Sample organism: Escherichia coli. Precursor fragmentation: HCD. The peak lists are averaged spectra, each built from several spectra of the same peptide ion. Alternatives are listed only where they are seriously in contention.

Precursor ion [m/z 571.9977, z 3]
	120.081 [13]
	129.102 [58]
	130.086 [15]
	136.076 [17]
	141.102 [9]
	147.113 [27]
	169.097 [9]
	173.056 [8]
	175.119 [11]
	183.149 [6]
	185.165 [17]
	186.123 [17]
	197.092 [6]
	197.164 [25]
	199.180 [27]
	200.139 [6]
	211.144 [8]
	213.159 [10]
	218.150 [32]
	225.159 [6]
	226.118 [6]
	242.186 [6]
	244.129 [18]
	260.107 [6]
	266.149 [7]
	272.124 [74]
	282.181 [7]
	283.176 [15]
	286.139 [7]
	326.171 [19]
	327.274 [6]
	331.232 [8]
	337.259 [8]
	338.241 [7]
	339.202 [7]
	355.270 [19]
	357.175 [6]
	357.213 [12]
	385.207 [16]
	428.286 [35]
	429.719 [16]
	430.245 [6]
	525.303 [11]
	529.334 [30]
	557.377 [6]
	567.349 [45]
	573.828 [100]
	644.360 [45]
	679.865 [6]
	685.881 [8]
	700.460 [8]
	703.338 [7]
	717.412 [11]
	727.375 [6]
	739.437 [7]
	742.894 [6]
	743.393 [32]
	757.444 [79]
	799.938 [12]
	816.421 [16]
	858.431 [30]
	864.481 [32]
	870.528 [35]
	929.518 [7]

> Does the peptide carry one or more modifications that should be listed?
Yes, it has carboxymethylation on K7.

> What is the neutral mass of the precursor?
1712.971 Da, calculated as (m/z − 1.00728) × 3.

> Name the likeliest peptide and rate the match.
KILPDPK[Carboxymethyl]FGSELLAK
Confidence: high

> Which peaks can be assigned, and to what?
F immonium 120.081; y1-H2O 129.102; y1-NH3 130.086; y1 147.113; y2-H2O 200.139; y2 218.150; b2-NH3 225.159; b2 242.186; a3 327.274; y3 331.232; b3-H2O 337.259; b3-NH3 338.241; b3 355.270; b5 567.349; y7 717.412; y8 864.481